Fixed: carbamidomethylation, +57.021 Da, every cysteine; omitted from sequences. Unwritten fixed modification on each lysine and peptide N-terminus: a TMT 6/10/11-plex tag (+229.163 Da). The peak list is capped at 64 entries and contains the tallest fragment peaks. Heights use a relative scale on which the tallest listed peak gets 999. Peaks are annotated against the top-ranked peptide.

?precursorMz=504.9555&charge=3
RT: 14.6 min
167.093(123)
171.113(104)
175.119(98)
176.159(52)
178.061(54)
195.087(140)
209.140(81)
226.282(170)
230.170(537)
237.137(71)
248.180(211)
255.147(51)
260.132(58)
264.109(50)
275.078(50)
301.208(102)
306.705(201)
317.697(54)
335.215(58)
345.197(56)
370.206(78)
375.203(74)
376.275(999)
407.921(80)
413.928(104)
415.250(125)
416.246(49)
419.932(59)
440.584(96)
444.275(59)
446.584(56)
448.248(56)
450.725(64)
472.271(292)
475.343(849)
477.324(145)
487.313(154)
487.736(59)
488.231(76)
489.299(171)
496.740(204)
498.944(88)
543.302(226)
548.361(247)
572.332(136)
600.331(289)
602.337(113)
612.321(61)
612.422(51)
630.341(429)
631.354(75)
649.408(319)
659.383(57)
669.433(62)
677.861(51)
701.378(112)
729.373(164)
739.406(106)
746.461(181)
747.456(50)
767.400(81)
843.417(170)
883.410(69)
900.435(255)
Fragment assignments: 376.275: y1 +K; 477.324: y2 +T; 548.361: y3 +A; 649.408: y4 +T; 746.461: y5 +P; 472.271: b2 +NQ; 630.341: b4 +AS; 767.400: b5 +H; 444.275: a2; 739.406: a5; 230.170: whole tag
Matches:
* NQASHPTATK	99%
PTMs: only the fixed ones | Molecular formula: C59[13C]8H111N17[15N]2O20 | Calculated mass: 1511.8462 Da | Bond coverage: 7 of 9 | From protein: Neuron navigator 1 (NAV1, Q8NEY1) | Observed mass: 1511.845 Da | Stretches of unproven order: N1-Q2, A3-S4

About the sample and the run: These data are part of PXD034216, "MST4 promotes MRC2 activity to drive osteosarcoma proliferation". Biological source: Homo sapiens. For digestion, trypsin was used. Which instrument and fragmentation? Orbitrap Fusion and HCD.